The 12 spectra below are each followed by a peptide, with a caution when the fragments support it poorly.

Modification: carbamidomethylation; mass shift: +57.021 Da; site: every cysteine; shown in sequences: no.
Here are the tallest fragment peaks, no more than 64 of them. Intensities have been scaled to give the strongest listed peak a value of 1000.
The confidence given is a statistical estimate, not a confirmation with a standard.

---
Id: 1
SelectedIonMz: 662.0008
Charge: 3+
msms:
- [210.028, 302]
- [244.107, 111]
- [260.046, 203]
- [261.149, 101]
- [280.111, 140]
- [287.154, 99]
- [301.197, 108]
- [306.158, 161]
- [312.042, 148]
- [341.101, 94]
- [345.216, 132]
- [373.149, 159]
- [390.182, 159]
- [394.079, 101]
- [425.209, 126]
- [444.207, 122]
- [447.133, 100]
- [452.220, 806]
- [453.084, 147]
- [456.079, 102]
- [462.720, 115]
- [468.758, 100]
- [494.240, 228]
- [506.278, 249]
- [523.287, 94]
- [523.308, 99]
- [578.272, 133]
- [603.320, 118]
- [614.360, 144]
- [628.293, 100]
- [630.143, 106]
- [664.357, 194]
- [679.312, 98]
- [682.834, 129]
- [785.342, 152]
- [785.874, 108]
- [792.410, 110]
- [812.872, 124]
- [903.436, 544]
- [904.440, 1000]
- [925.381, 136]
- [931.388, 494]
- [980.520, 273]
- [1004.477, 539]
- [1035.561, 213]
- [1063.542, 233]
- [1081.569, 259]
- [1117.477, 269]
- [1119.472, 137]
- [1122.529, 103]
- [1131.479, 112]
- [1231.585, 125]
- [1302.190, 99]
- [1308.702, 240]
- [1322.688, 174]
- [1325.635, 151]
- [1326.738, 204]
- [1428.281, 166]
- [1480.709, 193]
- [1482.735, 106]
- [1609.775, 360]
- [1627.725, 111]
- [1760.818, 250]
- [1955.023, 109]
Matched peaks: 506.28 y4 | 903.44 y8 | 452.22 y8(2+) | 1004.48 y9 +T | 980.52 b8 | 1081.57 b9 +T | 1063.54 b9-18
Proposed sequence: FLRDTFSITPNEGPFSR (tentative, 60%)

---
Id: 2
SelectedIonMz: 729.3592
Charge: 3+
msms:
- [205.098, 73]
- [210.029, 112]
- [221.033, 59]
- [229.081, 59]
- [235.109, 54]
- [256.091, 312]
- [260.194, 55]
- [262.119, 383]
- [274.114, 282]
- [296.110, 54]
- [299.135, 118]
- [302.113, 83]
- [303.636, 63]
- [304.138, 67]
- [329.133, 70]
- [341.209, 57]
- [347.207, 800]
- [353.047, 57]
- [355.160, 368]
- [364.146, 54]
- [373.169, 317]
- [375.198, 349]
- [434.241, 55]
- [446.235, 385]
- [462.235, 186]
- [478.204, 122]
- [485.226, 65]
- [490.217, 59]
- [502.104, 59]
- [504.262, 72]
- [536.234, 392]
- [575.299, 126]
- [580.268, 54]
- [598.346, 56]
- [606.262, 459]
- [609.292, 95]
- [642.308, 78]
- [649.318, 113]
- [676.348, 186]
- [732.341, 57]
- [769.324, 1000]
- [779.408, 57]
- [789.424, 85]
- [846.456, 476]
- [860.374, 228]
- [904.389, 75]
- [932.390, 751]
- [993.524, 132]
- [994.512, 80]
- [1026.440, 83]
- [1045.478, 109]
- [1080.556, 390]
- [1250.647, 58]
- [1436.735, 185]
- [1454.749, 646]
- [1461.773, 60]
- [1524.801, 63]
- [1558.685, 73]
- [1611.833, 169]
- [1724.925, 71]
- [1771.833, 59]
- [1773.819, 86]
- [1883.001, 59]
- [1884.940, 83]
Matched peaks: 860.37 y6 | 1524.80 y13 | 1611.83 y14 +S | 1724.93 y15 +L | 1884.94 y16 +C | 302.11 b2 +DW | 904.39 b8 | 274.11 a2
Proposed sequence: DWCLSGKGPLVLEYETYR (good, 90%)
Molecular formula: C99H148N24O30S; Precursor error: +2.0 ppm; Share of listed intensity explained: 9%; Bond coverage: 6 of 17; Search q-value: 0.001; Species: Saccharomyces cerevisiae; Residues the ladder does not order: D1-W2, G6-G8, P9-L12, E13-R18

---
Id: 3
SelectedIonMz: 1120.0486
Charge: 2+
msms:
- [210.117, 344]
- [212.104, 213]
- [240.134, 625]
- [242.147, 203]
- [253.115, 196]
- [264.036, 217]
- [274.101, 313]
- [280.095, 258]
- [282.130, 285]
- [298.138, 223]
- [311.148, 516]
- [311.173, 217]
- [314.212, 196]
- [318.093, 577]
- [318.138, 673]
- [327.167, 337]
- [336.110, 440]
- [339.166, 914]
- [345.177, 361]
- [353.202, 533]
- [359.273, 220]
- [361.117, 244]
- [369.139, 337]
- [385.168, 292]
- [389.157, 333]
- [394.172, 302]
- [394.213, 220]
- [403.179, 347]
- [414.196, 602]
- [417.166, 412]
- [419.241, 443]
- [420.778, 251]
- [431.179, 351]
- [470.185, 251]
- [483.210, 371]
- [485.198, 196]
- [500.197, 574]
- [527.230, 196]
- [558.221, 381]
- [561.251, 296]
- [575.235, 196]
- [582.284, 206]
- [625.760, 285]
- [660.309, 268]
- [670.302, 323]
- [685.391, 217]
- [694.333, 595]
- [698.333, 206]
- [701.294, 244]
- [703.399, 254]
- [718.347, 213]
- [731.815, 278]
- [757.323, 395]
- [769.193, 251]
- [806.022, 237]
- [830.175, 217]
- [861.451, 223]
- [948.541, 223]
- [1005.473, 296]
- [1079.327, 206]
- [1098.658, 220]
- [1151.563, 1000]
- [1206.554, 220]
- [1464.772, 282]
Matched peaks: 419.24 y3 +PFR | 694.33 y6 +GSM | 1151.56 y10 | 1464.77 y13 +SLL | 345.18 b4 | 575.24 b6 +DD | 1005.47 y9-18 | 240.13 b3-18 | 327.17 b4-18 | 670.30 b7-18 | 757.32 b8-18 | 318.09 SDD internal | 417.17 VSDD internal | 431.18 SDDI internal
Proposed sequence: GTVSDDISSLLQESLGSMPFR (good, 90%)
Molecular formula: C95H155N25O35S; Precursor error: -0.5 ppm; Share of listed intensity explained: 29%; Bond coverage: 6 of 20; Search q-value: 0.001; Species: Saccharomyces cerevisiae; Residues the ladder does not order: G1-S4, I7-S8, S9-L11, Q12-L15, G16-M18, P19-R21

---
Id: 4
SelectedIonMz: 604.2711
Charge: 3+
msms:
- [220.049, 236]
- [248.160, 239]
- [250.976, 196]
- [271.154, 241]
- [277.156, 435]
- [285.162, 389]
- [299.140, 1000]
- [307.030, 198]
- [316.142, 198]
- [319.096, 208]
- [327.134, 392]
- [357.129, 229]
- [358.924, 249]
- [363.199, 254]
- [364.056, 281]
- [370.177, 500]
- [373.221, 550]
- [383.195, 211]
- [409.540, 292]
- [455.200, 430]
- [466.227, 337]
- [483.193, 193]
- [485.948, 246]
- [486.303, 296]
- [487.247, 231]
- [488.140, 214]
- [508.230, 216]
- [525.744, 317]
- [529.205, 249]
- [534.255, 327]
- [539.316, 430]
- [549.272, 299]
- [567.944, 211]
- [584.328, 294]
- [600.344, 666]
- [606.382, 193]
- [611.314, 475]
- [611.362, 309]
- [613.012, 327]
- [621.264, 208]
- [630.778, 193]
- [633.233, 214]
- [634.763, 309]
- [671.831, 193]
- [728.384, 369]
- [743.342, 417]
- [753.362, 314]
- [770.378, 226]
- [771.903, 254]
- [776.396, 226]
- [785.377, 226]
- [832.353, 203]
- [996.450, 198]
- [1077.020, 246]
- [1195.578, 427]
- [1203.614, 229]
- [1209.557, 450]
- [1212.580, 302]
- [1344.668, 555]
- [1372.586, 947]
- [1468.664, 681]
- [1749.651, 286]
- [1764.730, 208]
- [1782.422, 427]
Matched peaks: 248.16 y2 +TK | 539.32 y4 +YK | 770.38 y6 +CA | 327.13 b2 +YY | 753.36 y6-17 | 996.45 y8-18 | 299.14 a2
Proposed sequence: YYINNEEDCAYKTK (good, 90%)
Molecular formula: C79H115N19O28S; Precursor error: +1.9 ppm; Share of listed intensity explained: 13%; Bond coverage: 4 of 13; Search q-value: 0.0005; Species: Saccharomyces cerevisiae; Residues the ladder does not order: I3-D8, C9-A10, Y11-K12, T13-K14

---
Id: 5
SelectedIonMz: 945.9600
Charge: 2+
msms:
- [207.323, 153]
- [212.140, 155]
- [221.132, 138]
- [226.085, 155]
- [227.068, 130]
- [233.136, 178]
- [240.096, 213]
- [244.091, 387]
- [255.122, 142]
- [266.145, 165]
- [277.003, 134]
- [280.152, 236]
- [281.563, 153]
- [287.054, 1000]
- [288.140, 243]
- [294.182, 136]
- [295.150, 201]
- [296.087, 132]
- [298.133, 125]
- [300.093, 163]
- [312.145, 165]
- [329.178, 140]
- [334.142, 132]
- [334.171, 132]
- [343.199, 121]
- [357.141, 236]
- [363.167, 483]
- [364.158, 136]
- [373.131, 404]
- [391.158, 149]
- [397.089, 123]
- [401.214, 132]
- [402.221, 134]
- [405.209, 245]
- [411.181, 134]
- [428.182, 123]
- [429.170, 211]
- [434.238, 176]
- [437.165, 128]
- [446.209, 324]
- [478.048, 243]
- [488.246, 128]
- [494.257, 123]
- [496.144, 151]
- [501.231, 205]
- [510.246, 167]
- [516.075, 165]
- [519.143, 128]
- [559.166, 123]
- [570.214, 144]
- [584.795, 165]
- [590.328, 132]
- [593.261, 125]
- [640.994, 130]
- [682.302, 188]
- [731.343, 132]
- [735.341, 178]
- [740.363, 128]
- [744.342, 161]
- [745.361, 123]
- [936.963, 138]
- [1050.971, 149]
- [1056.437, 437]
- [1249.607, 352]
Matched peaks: 294.18 y2 +FK | 510.25 y4 +SE | 744.34 y6 +AY | 1249.61 y11 | 405.21 y3-18 | 936.96 p-18(2+)
Proposed sequence: GVNEELASFISAYSEFK (good, 90%)
Molecular formula: C86H127N19O29; Precursor error: +0.4 ppm; Share of listed intensity explained: 10%; Bond coverage: 4 of 16; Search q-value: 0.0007; Species: Saccharomyces cerevisiae; Residues the ladder does not order: G1-L6, A7-S11, A12-Y13, S14-E15, F16-K17

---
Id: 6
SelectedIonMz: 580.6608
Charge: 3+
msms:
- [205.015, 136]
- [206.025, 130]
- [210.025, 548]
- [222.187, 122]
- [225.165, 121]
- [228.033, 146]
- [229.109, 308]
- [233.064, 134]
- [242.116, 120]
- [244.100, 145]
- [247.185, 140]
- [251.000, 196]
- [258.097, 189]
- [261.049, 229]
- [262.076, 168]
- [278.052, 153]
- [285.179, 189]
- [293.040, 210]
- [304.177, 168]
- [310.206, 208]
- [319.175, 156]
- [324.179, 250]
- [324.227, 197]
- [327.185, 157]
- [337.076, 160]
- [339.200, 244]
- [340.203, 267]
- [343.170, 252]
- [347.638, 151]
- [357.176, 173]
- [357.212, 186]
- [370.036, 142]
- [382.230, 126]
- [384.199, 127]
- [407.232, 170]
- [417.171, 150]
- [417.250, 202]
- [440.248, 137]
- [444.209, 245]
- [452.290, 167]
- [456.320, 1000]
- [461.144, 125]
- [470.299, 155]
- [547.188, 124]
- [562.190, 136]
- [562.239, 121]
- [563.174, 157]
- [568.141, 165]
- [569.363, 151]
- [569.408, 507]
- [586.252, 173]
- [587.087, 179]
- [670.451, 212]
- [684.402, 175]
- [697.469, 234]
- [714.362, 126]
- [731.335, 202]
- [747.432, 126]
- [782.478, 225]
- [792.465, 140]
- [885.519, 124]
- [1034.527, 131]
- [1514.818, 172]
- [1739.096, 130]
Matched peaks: 569.41 y5 | 670.45 y6 +T | 747.43 y13-18(2+)
Proposed sequence: LDTCLPEQLTPLLVK (tentative, 60%)

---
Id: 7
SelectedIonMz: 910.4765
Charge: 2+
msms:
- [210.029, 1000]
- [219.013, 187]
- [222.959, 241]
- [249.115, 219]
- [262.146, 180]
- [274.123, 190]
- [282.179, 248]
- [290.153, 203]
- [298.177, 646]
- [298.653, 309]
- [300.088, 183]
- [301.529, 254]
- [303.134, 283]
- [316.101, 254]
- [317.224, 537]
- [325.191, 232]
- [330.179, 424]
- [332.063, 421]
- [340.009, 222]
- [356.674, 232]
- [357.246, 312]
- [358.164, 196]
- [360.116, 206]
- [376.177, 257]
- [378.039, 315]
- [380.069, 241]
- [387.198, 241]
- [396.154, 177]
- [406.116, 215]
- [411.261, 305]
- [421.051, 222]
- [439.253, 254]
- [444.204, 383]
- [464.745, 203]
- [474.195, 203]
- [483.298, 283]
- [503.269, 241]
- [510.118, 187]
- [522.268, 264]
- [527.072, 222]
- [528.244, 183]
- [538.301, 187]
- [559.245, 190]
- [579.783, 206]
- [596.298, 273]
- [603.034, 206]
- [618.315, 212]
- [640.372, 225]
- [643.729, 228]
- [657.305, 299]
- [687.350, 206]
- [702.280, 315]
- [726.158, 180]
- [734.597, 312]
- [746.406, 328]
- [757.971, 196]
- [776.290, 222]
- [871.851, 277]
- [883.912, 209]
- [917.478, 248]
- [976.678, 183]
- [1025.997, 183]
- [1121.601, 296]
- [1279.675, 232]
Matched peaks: 317.22 y3 +IGK | 474.20 b5
Proposed sequence: SMAPSIIFIDEIDAIGK (tentative, 60%)

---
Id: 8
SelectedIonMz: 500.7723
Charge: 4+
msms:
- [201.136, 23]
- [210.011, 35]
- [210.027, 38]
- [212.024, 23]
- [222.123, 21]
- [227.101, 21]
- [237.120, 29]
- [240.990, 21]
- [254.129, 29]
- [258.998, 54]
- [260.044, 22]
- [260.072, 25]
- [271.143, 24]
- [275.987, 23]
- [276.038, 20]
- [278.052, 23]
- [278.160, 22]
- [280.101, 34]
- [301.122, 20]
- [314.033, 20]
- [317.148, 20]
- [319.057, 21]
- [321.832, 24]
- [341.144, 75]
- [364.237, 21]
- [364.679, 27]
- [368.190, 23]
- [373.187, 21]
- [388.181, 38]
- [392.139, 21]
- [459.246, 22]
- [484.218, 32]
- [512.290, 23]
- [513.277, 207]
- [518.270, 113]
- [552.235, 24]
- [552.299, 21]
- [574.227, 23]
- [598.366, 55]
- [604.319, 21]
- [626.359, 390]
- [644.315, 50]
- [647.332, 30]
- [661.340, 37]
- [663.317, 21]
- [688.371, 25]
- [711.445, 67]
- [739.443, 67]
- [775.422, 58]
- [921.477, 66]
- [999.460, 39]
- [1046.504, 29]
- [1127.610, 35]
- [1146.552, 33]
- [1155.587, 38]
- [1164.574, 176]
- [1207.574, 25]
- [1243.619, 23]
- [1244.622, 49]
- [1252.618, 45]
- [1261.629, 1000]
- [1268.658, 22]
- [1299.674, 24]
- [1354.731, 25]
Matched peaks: 604.32 y5 | 661.34 y6 +G | 921.48 y8 +FI | 518.27 y9(2+) +N | 1164.57 y10 +E | 1261.63 y11 +P | 513.28 b4 | 626.36 b5 +L | 739.44 b6 +I | 644.32 y6-17 | 1146.55 y10-18 | 1243.62 y11-18 | 1244.62 y11-17 | 254.13 b2-17 | 598.37 a5 | 227.10 PE internal | 341.14 PEN internal
Proposed sequence: NRLELIPENFIGEGSRR (firm, 99%)
Molecular formula: C86H142N28O27; Precursor error: +0.1 ppm; Share of listed intensity explained: 65%; Bond coverage: 8 of 16; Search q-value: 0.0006; Species: Saccharomyces cerevisiae; Residues the ladder does not order: N1-E4, F10-I11, E13-R17

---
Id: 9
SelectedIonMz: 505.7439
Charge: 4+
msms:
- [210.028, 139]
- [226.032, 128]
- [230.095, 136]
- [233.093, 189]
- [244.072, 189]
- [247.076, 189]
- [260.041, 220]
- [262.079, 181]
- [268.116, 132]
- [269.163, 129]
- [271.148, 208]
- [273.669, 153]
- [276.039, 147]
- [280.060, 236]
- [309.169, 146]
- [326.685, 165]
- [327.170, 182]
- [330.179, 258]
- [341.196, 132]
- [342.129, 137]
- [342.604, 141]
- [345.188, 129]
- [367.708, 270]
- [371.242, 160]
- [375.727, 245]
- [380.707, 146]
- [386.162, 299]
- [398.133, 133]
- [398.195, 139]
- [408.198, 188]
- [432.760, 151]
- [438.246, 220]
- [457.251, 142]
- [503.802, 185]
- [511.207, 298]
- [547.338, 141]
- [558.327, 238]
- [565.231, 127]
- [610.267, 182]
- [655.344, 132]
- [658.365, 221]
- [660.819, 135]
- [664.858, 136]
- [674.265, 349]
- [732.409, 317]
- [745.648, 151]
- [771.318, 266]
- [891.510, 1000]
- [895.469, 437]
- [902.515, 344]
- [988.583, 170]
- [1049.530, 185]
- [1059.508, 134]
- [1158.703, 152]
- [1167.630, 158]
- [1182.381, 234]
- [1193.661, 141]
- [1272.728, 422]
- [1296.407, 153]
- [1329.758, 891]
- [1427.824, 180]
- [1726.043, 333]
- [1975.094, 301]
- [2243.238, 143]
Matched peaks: 511.21 y4 | 674.27 y5 +Y | 771.32 y6 +P | 386.16 y6(2+) | 565.23 y9(2+) +PCT | 371.24 b4 | 891.51 b8 | 610.27 y5-64 | 380.71 b7-18(2+)
Proposed sequence: KGGKPYFIPCTPYGCM[+15.9949]K (good, 90%)
Molecular formula: C91H138N22O24S3; Precursor error: +2.4 ppm; Share of listed intensity explained: 20%; Bond coverage: 5 of 16; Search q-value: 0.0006; Species: Saccharomyces cerevisiae; Residues the ladder does not order: K1-K4, P5-I8, P9-T11, G14-K17

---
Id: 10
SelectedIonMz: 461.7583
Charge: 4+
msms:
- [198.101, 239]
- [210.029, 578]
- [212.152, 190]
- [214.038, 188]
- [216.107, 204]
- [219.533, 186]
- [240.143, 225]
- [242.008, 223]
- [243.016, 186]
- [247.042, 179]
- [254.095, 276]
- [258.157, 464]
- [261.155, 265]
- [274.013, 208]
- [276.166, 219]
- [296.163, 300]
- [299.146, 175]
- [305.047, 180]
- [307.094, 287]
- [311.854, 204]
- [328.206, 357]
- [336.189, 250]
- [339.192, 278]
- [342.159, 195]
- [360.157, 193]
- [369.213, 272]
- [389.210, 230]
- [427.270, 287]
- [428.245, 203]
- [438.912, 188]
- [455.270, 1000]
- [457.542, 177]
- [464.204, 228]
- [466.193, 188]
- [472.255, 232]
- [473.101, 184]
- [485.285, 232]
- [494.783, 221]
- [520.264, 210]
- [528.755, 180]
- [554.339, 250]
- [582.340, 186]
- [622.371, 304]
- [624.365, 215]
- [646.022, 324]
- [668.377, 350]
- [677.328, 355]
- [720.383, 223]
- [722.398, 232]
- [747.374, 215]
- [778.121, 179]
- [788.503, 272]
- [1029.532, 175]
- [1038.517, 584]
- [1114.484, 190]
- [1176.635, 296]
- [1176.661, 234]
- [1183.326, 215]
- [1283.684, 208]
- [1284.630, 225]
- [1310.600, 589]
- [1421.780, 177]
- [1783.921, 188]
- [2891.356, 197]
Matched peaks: 622.37 y5 | 1176.64 y10 | 455.27 b4 | 554.34 b5 +V | 668.38 b6 +N | 328.21 a3
Proposed sequence: RQAVVNPENTLFATKR (good, 90%)
Molecular formula: C80H134N26O24; Precursor error: -1.3 ppm; Share of listed intensity explained: 15%; Bond coverage: 4 of 15; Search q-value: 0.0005; Species: Saccharomyces cerevisiae; Residues the ladder does not order: R1-V4, P7-L11, F12-R16

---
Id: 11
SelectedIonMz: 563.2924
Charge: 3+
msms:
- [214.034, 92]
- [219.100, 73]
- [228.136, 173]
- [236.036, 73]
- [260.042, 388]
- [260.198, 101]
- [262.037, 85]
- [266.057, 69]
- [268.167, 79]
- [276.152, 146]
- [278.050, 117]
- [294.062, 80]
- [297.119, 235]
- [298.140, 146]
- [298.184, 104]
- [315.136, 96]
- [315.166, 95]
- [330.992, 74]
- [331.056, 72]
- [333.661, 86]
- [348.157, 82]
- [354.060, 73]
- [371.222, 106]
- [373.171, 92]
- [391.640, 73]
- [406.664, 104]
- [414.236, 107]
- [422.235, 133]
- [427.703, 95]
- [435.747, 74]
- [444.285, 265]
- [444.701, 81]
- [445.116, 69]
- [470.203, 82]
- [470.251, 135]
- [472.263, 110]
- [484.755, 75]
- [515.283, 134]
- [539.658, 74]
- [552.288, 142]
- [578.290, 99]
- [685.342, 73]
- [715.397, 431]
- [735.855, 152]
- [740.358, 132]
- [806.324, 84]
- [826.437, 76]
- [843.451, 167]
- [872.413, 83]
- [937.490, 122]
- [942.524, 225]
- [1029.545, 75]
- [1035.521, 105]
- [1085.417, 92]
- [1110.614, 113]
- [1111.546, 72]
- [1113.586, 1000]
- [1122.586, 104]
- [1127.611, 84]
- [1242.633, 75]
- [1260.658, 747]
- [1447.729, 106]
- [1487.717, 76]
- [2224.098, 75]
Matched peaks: 260.20 y2 +IK | 1113.59 y9 | 1260.66 y10 +F | 315.14 b3 +EAN | 371.22 y3-18 | 1242.63 y10-18 | 297.12 b3-18
Proposed sequence: EANLFPEQQNKEIK (good, 90%)
Molecular formula: C74H118N20O25; Precursor error: -1.4 ppm; Share of listed intensity explained: 27%; Bond coverage: 4 of 13; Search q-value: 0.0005; Species: Saccharomyces cerevisiae; Residues the ladder does not order: E1-N3, P6-E12, I13-K14

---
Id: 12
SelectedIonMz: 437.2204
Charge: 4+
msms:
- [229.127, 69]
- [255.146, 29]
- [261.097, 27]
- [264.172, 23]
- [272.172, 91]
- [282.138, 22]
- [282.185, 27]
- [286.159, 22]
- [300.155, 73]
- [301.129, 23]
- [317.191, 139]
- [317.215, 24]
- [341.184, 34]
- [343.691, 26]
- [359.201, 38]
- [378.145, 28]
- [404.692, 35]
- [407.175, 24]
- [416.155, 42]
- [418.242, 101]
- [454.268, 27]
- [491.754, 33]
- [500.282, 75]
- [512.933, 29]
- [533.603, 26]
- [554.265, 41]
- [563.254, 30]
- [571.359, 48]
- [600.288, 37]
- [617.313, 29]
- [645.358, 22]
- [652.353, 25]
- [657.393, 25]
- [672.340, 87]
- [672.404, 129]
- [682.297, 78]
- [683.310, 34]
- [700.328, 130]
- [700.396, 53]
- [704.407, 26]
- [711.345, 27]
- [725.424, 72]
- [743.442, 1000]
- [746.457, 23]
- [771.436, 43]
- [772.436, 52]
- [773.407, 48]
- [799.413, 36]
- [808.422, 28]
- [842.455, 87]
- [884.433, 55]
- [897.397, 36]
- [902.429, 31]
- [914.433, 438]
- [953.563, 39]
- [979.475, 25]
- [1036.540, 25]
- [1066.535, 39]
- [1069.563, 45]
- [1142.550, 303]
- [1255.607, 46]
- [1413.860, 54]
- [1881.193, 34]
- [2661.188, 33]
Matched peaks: 317.19 y3 +AAR | 418.24 y4 +T | 700.33 b5 | 799.41 b6 +V | 914.43 b7 +D | 1142.55 b9 +ID | 229.13 y2-17 | 554.27 b4-17 | 683.31 b5-17 | 897.40 b7-17 | 563.25 b9-17(2+) | 672.34 a5
Proposed sequence: REREEVDIDWTAAR (good, 90%)
Molecular formula: C73H116N24O26; Precursor error: +1.8 ppm; Share of listed intensity explained: 32%; Bond coverage: 6 of 13; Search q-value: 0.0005; Species: Saccharomyces cerevisiae; Residues the ladder does not order: R1-E5, I8-D9, A12-R14

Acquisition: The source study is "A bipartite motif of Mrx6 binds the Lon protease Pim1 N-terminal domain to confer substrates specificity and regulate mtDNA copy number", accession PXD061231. The biological material was derived from Saccharomyces cerevisiae. The digest was prepared with trypsin. Tandem mass spectra were obtained on impact II. Fragments with a clear isotope pattern were recalculated as singly charged ions.